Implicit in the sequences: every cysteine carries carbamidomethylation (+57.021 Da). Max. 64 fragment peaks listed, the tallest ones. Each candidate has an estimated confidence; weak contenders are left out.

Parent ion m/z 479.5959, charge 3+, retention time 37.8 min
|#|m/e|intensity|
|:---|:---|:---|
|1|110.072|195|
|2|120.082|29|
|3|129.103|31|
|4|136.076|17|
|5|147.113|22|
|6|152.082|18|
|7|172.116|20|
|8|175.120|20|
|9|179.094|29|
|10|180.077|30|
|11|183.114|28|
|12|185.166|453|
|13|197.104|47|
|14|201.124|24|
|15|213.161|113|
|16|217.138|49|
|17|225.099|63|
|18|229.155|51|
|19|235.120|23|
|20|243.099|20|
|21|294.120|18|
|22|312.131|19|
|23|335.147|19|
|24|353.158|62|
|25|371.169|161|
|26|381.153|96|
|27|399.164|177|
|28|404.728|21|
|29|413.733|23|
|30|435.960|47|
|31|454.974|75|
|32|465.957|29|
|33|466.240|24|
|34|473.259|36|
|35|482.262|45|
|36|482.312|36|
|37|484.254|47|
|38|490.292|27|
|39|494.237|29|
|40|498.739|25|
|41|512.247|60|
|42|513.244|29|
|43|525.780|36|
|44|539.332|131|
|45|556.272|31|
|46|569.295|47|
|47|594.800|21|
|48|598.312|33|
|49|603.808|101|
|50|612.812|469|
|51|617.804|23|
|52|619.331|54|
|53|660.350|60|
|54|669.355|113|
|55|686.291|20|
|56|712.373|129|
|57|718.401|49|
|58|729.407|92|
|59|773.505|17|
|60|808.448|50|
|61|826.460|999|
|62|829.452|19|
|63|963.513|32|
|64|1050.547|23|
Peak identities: {"y6": 729.407, "y7 +P": 826.460, "y7++": 413.733, "y8 +H": 963.513, "y8++": 482.262, "y9 +S": 1050.547, "y9++": 525.780, "y10++ +S": 569.295, "y11++ +S": 612.812, "y12++ +L": 669.355, "b2 +VL": 213.161, "y6-NH3": 712.373, "y7-H2O": 808.448, "y7-H2O++": 404.728, "y8-H2O++": 473.259, "y11-H2O++": 603.808, "y12-H2O++": 660.350, "a2": 185.166, "int. LS-H2O": 183.114, "int. SH-CO": 197.104, "int. LS": 201.124, "int. SH": 225.099, "int. HP": 235.120, "int. SSH-H2O": 294.120, "int. SSH": 312.131, "int. SSSH": 399.164, "imm. H": 110.072}
Candidates, best first:
1. VLSSSHPWGPRTL (99%)
Modifications: none | Elemental formula: C65H101N19O18 | Error: +6.0 ppm | Matched intensity: 70% | Bond coverage: 7 of 12

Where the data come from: Derived from Homo sapiens. Fragmentation mode: HCD.